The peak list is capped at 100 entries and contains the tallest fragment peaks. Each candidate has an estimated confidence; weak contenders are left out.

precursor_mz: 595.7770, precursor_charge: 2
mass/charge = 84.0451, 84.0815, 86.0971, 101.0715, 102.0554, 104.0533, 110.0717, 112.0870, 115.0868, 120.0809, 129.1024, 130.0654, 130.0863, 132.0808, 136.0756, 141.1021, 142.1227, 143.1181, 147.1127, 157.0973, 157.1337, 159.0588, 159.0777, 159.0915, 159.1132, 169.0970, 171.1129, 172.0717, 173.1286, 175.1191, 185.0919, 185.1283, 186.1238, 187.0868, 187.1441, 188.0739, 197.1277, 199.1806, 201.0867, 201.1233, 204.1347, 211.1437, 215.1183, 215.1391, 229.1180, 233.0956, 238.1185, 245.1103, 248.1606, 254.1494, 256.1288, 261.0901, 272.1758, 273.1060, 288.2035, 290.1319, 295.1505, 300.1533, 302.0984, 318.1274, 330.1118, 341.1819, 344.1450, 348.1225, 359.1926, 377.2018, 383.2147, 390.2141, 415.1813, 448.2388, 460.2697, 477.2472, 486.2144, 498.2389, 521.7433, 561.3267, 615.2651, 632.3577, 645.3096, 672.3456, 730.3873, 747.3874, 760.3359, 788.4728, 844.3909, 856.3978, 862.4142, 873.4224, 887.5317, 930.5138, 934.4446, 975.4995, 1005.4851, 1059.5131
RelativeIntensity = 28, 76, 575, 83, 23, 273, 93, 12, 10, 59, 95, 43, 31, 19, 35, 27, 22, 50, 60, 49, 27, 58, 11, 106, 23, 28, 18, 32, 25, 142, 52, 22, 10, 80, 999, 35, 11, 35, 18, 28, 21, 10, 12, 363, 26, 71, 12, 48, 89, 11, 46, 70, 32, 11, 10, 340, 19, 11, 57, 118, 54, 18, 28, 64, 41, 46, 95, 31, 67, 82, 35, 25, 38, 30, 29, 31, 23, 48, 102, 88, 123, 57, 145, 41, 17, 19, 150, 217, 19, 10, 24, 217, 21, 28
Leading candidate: MWLDFDAHR (99%)
Modified residues: none
Error: +4.7 ppm
Share of listed intensity explained: 35%
Bonds covered: 6 of 8
Protein's organism: Myxococcus xanthus
Neutral mass: 1189.539 Da
Identified fragments:
| m/z | ion |
|---|---|
| 86.0971 | immonium L/I |
| 104.0533 | immonium M |
| 110.0717 | immonium H |
| 112.0870 | immonium R-NH3 |
| 120.0809 | immonium F |
| 159.0915 | immonium W |
| 175.1191 | y1+ |
| 290.1319 | a2+ |
| 295.1505 | y2-NH3+ |
| 318.1274 | b2+ |
| 383.2147 | y3+ |
| 498.2389 | y4+ |
| 521.7433 | y8-NH3++ |
| 645.3096 | y5+ |
| 760.3359 | y6+ |
| 856.3978 | y7-NH3+ |
| 873.4224 | y7+ |
Probably mixed in: TLIDDALAETK, charge 2, m/z 595.32; its peaks: y1+ 147.1127, b2+ 215.1391, y2+ 248.1606, y3+ 377.2018, y4+ 448.2388, y5+ 561.3267, y6+ 632.3577, y7+ 747.3874, y8+ 862.4142, y9+ 975.4995

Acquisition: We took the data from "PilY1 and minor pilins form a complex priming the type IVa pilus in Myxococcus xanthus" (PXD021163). Biological source: Myxococcus xanthus DK 1622. Conditions of this sample: strain: DK1622 derivative. Digestion of the proteins employed trypsin. Instrument of acquisition: Q Exactive.